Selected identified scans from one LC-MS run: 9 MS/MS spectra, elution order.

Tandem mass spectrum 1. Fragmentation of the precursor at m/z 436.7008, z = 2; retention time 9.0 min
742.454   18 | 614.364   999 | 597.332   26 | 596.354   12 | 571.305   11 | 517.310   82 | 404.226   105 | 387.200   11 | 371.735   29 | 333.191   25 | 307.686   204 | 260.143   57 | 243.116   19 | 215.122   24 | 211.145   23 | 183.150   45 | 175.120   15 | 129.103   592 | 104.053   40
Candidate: DGETHWK [0.90]
Theoretical neutral mass: 871.3824 Da
Intensity explained: 27%
What each peak is: y_2 333.191; y_4 571.305; y_1-H2O 129.103

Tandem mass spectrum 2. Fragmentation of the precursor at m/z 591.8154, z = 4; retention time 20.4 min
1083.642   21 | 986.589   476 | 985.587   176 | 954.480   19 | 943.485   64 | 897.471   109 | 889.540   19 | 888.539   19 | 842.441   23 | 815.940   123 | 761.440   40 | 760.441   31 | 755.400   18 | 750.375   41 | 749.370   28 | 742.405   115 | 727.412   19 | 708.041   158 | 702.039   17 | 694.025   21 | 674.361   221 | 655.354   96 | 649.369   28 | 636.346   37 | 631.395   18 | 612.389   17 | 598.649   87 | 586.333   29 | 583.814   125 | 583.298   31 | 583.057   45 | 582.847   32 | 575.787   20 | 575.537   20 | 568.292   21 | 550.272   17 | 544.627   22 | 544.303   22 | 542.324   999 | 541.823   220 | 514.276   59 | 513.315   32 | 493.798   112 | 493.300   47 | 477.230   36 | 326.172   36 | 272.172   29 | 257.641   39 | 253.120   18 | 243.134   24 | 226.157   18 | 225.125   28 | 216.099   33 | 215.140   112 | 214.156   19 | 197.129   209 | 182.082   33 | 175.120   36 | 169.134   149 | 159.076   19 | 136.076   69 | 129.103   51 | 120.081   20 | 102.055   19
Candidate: ELTGGLYFGEKKREEIPGGQR [0.99]
Theoretical neutral mass: 2363.2234 Da
Intensity explained: 30%
What each peak is: y_1 175.120; y_5 514.276; y_5^2+ 257.641; y_11^2+ 649.369; y_13^2+ 742.405; y_14^2+ 815.940; y_15^2+ 897.471; y_15^3+ 598.649; y_16^3+ 636.346; y_17^3+ 655.354; y_18^3+ 674.361; y_19^3+ 708.041; b_2 243.134; b_2-H2O 225.125; b_3-H2O 326.172; a_1 102.055; a_2 215.140; internal TGG 216.099; immonium F 120.081; immonium Y 136.076
Probable co-eluting peptide: VPPKEVLFPR, 2+, precursor 591.36. Ions: b_2 197.129; y_2 272.172; y_5 631.395; y_6 760.441; y_7 888.539; y_8 985.587

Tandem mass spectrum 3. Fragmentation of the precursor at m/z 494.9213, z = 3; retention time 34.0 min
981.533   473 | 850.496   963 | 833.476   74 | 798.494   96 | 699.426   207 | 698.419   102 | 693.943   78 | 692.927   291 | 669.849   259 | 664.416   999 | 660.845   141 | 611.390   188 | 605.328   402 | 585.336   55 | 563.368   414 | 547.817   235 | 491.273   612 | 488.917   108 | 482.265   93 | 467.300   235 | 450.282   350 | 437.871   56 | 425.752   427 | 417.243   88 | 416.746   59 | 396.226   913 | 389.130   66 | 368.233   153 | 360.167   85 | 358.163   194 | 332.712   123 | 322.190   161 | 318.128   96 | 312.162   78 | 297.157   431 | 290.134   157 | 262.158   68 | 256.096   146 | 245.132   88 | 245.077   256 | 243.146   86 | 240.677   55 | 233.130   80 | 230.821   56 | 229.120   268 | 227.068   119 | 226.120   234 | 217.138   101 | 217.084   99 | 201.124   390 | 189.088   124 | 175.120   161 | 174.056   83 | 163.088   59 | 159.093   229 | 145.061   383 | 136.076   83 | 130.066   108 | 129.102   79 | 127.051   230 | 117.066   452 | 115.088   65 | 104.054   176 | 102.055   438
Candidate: GSEDIMWTIKFR [0.99]
Theoretical neutral mass: 1481.7337 Da
Intensity explained: 72%
What each peak is: y_1 175.120; y_2 322.190; y_3 450.282; y_4 563.368; y_5 664.416; y_5^2+ 332.712; y_6 850.496; y_6^2+ 425.752; y_7 981.533; y_7^2+ 491.273; y_8^2+ 547.817; y_9^2+ 605.328; y_10^2+ 669.849; b_2 145.061; b_4 389.130; y_6-NH3 833.476; y_6-H2O^2+ 416.746; y_6-NH3^2+ 417.243; y_7-H2O^2+ 482.265; y_10-H2O^2+ 660.845; b_2-H2O 127.051; b_3-H2O 256.096; a_2 117.066; precursor-H2O^3+ 488.917; internal SE-CO 189.088; internal DI-CO 201.124; internal SE 217.084; internal IM-CO 217.138; internal ED-H2O 227.068; internal DI 229.120; internal ED 245.077; internal IM 245.132; internal MW-CO 290.134; internal MW 318.128; internal EDI 358.163; immonium E 102.055; immonium M 104.054; immonium W 159.093

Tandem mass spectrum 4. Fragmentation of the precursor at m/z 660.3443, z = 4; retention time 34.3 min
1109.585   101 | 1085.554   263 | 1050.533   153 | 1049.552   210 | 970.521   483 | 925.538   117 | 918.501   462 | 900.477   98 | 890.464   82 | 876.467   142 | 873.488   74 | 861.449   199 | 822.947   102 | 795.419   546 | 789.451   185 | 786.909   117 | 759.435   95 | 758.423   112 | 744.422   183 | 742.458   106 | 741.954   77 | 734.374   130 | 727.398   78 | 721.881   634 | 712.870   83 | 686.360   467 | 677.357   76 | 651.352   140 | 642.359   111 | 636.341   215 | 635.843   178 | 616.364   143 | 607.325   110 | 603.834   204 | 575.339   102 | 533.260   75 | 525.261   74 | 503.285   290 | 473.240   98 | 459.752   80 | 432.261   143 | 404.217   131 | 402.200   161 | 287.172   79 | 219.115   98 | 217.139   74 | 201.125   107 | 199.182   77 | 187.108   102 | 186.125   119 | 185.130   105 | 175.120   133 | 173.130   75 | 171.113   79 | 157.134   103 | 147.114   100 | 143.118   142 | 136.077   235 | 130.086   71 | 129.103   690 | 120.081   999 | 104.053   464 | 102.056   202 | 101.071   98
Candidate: IAKTVFEEMFATGKDPEQIVQEK [0.99]
Theoretical neutral mass: 2637.3360 Da
Intensity explained: 73%
What each peak is: y_1 147.114; y_3 404.217; y_4 503.285; y_5 616.364; y_6 744.422; y_8 970.521; y_9 1085.554; y_10^2+ 607.325; y_11^2+ 635.843; y_12^2+ 686.360; y_13^2+ 721.881; y_14^2+ 795.419; b_2 185.130; b_7 789.451; b_8 918.501; b_8^2+ 459.752; b_9 1049.552; b_9^2+ 525.261; y_1-H2O 129.103; y_1-NH3 130.086; y_6-NH3 727.398; y_12-H2O^2+ 677.357; y_13-H2O^2+ 712.870; y_14-NH3^2+ 786.909; b_8-H2O 900.477; a_2 157.134; internal TV-CO 173.130; internal GK 186.125; internal TV 201.125; internal FA 219.115; internal TGK 287.172; internal TGKD 402.200; immonium Q 101.071; immonium E 102.056; immonium M 104.053; immonium F 120.081; y_11^2+ isotope 636.341

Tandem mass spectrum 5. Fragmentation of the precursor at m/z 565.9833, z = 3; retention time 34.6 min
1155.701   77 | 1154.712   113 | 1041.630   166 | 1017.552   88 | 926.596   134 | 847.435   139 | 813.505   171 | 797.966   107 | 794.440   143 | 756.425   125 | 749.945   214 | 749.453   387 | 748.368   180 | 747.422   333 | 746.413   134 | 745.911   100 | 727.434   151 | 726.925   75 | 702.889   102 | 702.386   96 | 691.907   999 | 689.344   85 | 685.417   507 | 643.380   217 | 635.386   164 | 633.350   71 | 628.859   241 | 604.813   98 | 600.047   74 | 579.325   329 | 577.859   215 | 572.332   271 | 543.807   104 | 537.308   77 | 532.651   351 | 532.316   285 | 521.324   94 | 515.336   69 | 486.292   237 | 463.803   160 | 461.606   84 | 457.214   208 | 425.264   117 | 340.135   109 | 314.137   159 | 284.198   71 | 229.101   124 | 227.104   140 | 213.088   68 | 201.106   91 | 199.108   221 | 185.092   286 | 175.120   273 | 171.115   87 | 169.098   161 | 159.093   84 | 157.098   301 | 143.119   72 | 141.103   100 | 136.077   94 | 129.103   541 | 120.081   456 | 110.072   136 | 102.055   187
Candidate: SPEPMLDLKLFHIR [0.99]
Theoretical neutral mass: 1694.9178 Da
Intensity explained: 52%
What each peak is: y_1 175.120; y_3 425.264; y_4 572.332; y_5 685.417; y_6 813.505; y_7 926.596; y_7^2+ 463.803; y_8 1041.630; y_9 1154.712; y_9^2+ 577.859; y_10^2+ 643.380; y_11^2+ 691.907; y_11^3+ 461.606; y_12^2+ 756.425; b_2 185.092; b_3 314.137; y_12-H2O^2+ 747.422; a_2 157.098; internal PE-CO 199.108; internal PM-CO 201.106; internal PE 227.104; internal PM 229.101; internal PMLD 457.214; immonium E 102.055; immonium H 110.072; immonium F 120.081

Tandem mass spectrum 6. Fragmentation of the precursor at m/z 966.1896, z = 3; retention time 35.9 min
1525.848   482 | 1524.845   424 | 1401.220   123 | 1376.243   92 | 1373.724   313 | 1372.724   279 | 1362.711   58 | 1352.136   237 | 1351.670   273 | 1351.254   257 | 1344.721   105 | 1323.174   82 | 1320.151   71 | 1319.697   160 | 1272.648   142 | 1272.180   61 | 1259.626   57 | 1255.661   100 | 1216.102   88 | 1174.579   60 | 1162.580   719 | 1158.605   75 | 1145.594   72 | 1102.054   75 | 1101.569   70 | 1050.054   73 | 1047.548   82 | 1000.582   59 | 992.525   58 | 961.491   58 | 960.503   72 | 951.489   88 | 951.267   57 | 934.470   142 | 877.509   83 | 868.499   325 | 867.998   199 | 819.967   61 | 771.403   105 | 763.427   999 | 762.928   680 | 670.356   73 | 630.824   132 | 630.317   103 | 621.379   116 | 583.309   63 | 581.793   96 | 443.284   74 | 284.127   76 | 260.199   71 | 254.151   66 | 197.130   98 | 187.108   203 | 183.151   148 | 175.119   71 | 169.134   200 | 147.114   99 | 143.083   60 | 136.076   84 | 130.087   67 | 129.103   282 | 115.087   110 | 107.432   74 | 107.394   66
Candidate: GDRVEITYLDPIPGEIQDERVLQIK [0.90]
Theoretical neutral mass: 2895.5342 Da
Intensity explained: 62%
What each peak is: y_1 147.114; y_2 260.199; y_7^2+ 443.284; y_8 1000.582; y_13 1524.845; y_13^2+ 762.928; y_15^2+ 867.998; b_6 670.356; b_7 771.403; b_8 934.470; b_9 1047.548; b_10 1162.580; b_10^2+ 581.793; b_11 1259.626; b_11^2+ 630.317; b_12 1372.724; y_1-H2O 129.103; y_1-NH3 130.087; a_12 1344.721; precursor-NH3^3+ 960.503; internal PGE 284.127; immonium Y 136.076; b_11^2+ isotope 630.824; y_13^2+ isotope 763.427; y_15^2+ isotope 868.499; b_12 isotope 1373.724; y_13 isotope 1525.848

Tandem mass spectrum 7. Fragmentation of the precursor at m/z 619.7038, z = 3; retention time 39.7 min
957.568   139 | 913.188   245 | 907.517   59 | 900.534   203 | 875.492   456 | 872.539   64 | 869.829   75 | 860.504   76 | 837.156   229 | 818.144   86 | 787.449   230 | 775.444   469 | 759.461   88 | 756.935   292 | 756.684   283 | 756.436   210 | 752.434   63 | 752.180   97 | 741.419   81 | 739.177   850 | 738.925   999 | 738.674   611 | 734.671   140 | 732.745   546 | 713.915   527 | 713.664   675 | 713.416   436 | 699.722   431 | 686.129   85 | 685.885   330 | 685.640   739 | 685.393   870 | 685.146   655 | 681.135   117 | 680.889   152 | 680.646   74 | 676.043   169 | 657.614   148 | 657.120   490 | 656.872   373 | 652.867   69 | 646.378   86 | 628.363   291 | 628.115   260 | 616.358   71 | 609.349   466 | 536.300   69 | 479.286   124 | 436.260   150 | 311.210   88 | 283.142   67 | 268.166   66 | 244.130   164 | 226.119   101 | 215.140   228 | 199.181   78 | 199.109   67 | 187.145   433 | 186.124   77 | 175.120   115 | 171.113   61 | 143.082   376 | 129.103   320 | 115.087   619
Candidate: VAIREFALPTLSIEGLK [0.90]
Theoretical neutral mass: 1856.0771 Da
Intensity explained: 10%
What each peak is: y_6 646.378; y_7 759.461; y_8 860.504; y_9 957.568; y_9^2+ 479.286; b_2 171.113; b_7 787.449; b_8 900.534; y_1-H2O 129.103; y_6-H2O 628.363; a_8 872.539

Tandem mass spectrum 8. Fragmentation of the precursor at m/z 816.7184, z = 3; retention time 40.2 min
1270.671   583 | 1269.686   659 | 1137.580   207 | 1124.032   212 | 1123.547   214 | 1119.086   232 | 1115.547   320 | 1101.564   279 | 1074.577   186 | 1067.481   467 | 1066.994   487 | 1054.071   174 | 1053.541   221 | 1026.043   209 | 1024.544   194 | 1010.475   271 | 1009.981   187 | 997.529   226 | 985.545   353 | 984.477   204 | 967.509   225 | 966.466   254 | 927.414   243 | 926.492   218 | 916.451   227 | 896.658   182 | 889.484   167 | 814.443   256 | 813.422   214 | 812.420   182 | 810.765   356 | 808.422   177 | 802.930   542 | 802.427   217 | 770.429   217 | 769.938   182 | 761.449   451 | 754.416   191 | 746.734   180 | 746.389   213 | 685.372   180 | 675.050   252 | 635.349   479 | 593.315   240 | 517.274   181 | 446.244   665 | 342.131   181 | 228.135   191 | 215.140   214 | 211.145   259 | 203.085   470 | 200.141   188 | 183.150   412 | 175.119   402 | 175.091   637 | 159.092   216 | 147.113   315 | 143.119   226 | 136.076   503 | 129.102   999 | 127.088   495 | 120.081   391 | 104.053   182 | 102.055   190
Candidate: AMINSTSADQWKMDIYFPMAK [0.90]
Theoretical neutral mass: 2447.1324 Da
Intensity explained: 35%
What each peak is: y_1 147.113; y_4 446.244; y_5 593.315; y_8 984.477; y_9 1115.547; y_16^2+ 966.466; y_17^2+ 1009.981; y_18^2+ 1066.994; y_19^2+ 1123.547; b_2 203.085; y_1-H2O 129.102; y_2-H2O 200.141; a_2 175.091; immonium M 104.053; immonium F 120.081; immonium Y 136.076; immonium W 159.092; y_17^2+ isotope 1010.475

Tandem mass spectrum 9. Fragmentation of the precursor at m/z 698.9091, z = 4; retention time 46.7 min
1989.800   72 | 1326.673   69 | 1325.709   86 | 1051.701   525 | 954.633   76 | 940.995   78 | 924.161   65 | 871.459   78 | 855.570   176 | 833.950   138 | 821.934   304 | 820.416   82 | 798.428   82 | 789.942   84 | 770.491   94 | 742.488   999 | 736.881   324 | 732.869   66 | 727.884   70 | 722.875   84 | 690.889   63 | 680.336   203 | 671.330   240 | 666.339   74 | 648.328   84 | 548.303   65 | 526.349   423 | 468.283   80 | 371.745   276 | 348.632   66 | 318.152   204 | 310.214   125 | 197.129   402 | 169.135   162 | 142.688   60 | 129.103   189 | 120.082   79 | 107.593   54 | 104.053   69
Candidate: M(ox)GIEVDVDRLSQLLGVPVIPTVAVKK [0.90]
Theoretical neutral mass: 2791.5881 Da
Intensity explained: 76%
What each peak is: y_7 742.488; y_7^2+ 371.745; y_8 855.570; y_9 954.633; y_10 1051.701; y_10^2+ 526.349; b_3 318.152; b_12^2+ 680.336; b_13^2+ 736.881; b_15^2+ 821.934; b_16^2+ 871.459; y_1-H2O 129.103; b_12-H2O^2+ 671.330; b_13-H2O^2+ 727.884; internal VP-CO 169.135; internal VP 197.129; internal PVI 310.214; internal PTVAV 468.283; immonium M 104.053

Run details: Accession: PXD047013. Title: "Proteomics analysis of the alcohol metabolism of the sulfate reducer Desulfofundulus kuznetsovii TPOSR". Source organism: Desulfofundulus sp. TPOSR. The sample: strain: TPOSR (DSM 110707); genome: GCF_011393055.1; material: cells; treatment: lactate (20 mM) as electron donor; time: mid-exponential phase. Protease for the digest: trypsin. The fragmentation method was HCD, and the measurements were made on Orbitrap Exploris 480.